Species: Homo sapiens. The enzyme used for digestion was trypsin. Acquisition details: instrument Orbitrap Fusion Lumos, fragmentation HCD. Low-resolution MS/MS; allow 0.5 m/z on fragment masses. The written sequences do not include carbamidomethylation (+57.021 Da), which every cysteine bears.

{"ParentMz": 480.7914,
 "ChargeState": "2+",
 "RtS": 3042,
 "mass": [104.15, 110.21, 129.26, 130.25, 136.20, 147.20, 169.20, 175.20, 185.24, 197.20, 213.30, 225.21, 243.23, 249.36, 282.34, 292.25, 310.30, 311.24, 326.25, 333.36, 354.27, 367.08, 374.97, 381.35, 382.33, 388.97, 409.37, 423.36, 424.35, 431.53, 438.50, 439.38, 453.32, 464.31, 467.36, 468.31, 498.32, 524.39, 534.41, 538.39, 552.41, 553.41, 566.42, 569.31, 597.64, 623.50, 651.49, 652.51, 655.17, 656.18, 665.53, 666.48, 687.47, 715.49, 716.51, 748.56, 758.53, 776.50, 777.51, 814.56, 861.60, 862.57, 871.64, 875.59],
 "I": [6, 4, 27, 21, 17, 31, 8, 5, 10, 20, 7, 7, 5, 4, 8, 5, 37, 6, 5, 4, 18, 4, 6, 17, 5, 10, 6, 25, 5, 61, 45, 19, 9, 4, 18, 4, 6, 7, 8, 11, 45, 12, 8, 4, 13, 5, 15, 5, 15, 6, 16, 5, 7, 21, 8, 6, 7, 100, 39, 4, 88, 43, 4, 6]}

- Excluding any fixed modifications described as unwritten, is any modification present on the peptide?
  Yes, the following: dehydration on T3.

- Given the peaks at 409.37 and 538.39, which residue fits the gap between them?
  For a gap of 129.02, the match is glutamate (E), with residue mass 129.04.

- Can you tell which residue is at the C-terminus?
  K, that is, lysine.

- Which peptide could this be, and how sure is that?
  * VLT[Dehydrated]LELYK: 0.90

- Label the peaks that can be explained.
  y1-H2O (129.26), Y immonium (136.20), y1 (147.20), a2 (185.24), b2 (213.30), y2-H2O (292.25), y2 (310.30), y5²⁺ (333.36), y6²⁺ (374.97), a4 (381.35), b4 (409.37), y3 (423.36), y3 13C (424.35), y7²⁺ (431.53), y4-H2O (534.41), b5 (538.39), y4 (552.41), y4 13C (553.41), a6 (623.50), b6 (651.49), b6 13C (652.51), y5 (665.53), y5 13C (666.48), y6 (748.56), b7 (814.56), y7 (861.60), y7 13C (862.57)

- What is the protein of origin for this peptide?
  Creatine kinase M-type (CKM, P06732), residues 33 to 40.